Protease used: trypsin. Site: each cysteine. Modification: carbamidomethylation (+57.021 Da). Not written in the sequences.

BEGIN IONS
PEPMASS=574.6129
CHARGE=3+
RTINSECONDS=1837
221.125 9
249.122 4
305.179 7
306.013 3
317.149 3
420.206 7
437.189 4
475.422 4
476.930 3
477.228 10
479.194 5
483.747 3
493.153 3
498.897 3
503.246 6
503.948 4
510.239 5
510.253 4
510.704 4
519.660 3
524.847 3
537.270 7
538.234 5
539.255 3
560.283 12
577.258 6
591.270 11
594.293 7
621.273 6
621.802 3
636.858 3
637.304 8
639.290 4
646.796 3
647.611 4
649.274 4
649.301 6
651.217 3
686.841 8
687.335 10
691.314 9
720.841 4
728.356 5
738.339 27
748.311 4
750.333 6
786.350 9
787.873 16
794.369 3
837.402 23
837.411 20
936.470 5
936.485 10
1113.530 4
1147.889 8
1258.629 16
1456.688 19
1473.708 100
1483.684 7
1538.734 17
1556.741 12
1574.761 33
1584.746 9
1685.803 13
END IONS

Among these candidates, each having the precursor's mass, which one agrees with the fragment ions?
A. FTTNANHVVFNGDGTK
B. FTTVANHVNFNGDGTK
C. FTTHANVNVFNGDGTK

Chosen: A (FTTNANHVVFNGDGTK).

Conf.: high, 99%
Fragment assignments: 221.125: a2, 249.122: b2, 305.179: y3, 420.206: y4, 437.189: internal-NANH, 477.228: y5, 483.747: b9-H2O^2, 537.270: y10^2, 591.270: y6, 594.293: y11^2, 649.301: b6, 686.841: y13^2, 728.356: y14-H2O^2, 738.339: y7, 786.350: b7, 787.873: y15^2, 837.411: y8, 936.485: y9, 1113.530: b10-H2O, 1258.629: y12, 1456.688: b14-H2O, 1473.708: y14, 1556.741: y15-H2O, 1574.761: y15